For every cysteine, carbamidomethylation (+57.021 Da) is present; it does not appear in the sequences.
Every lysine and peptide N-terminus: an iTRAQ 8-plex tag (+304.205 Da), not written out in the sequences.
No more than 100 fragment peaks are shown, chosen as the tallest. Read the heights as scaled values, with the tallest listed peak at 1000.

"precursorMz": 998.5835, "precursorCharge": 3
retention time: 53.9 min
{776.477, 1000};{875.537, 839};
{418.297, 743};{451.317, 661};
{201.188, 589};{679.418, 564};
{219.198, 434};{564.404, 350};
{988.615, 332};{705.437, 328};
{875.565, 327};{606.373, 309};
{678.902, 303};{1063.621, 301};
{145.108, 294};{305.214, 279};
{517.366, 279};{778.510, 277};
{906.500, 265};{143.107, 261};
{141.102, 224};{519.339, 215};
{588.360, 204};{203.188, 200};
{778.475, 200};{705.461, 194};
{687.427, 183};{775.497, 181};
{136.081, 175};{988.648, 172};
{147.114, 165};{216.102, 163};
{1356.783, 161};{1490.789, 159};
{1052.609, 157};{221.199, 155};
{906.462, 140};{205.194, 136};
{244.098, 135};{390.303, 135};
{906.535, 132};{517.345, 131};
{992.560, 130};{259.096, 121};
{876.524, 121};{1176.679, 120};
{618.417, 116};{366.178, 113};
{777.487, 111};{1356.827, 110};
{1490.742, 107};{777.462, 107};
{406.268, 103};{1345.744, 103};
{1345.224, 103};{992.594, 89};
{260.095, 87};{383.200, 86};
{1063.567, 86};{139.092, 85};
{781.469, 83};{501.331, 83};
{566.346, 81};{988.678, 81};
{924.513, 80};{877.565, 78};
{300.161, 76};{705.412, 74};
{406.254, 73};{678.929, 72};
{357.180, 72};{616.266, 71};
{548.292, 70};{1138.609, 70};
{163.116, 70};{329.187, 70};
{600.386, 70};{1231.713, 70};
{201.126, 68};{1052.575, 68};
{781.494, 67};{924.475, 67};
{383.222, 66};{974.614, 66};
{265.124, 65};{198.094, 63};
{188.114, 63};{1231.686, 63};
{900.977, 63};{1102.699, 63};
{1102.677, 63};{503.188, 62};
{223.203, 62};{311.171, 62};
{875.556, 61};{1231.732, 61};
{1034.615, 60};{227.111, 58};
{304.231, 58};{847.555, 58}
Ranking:
#1 LVTYLETAVEVDPERPVLVDK - 98%
Modified residues: only the fixed ones | Theoretical neutral mass: 2992.6946 Da | Explained intensity: 20% | Backbone bonds with an ion: 10 of 20 | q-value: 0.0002 | Protein match: Carbamoyl phosphate synthase arginine-specific large chain, chloroplastic (Ahy_B08g094124, A0A444Y823) | Organism: Arachis hypogaea | Residues the ladder does not order: L5-D12, P13-R15, L18-V19
Fragment assignments: [(305.214, "intact tag"), (390.303, "a1"), (418.297, "b1"), (451.317, "y1"), (517.366, "b2"), (566.346, "y2"), (618.417, "b3"), (678.902, "y9++"), (778.510, "y4"), (781.469, "b4"), (877.565, "y5"), (974.614, "y6"), (992.560, "p-H2O+++"), (1356.827, "y9")]
Likely also present: TLSVAVINESGDINTIADVVDLK/3 at m/z 998.91, with y2 564.404, b3 606.373, b5 776.477, b6 875.556, y6 992.594, b8 1102.677, b9 1231.713

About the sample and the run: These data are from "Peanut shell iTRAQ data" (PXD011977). The material is from Arachis hypogaea. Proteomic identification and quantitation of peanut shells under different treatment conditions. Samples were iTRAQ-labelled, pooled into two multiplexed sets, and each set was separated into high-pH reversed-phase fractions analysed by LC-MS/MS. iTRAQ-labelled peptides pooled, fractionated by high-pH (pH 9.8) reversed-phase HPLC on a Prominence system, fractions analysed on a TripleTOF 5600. Sample conditions: run type: fraction series; material: shell; extract: high-pH reversed-phase peptide fraction; itraq channels: mixed treatment conditions. The peptides result from digestion with trypsin. Acquired on TripleTOF 5600.